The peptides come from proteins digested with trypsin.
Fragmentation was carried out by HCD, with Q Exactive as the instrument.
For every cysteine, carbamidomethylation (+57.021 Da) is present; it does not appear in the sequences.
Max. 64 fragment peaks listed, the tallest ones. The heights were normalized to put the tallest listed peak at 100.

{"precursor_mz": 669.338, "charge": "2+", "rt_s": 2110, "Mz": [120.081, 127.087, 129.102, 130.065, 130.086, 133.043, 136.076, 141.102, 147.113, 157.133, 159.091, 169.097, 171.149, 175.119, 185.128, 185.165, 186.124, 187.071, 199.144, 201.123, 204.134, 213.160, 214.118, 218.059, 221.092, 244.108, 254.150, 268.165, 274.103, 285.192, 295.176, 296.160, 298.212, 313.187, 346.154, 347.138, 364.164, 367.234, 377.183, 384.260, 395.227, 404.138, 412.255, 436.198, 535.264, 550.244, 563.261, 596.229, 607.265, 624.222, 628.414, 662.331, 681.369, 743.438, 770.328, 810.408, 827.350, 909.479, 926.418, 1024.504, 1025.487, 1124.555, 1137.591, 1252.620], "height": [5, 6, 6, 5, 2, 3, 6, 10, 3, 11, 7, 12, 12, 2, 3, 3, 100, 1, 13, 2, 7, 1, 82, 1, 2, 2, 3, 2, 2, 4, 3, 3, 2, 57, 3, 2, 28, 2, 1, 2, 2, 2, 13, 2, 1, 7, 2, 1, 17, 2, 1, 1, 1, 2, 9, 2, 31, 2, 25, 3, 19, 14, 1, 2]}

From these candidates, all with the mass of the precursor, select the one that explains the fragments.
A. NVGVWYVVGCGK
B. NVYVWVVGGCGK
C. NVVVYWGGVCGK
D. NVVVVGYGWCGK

NVVVVGYGWCGK, choice D. Tally of matched b and y ions: 5 for A, 7 for B, 9 for C and 13 for D.

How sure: 0.99
Peak labels: y1-H2O+ = 129.102, y1-NH3+ = 130.086, immonium C(cam) = 133.043, immonium Y = 136.076, y1+ = 147.113, immonium W = 159.091, int. VV-CO = 171.149, a2+ = 186.124, int. VV = 199.144, y2+ = 204.134, b2+ = 214.118, int. CG = 218.059, int. GY = 221.092, int. GW = 244.108, a3+ = 285.192, b3-H2O+ = 295.176, b3-NH3+ = 296.160, int. VVV = 298.212, b3+ = 313.187, y3-H2O+ = 346.154, y3-NH3+ = 347.138, y3+ = 364.164, int. VGYG = 377.183, a4+ = 384.260, b4-NH3+ = 395.227, int. GWC = 404.138, b4+ = 412.255, y4+ = 550.244, y5+ = 607.265, y6+ = 770.328, y7+ = 827.350, y8+ = 926.418, y9+ = 1025.487, y10+ = 1124.555
Looks chimeric with: AIADSLDADIDVESYKQR [z=3] - y1+ = 175.119, b2+ = 185.128, y5+ = 681.369, y6+ = 810.408, y7+ = 909.479, y8+ = 1024.504, y9+ = 1137.591, y10+ = 1252.620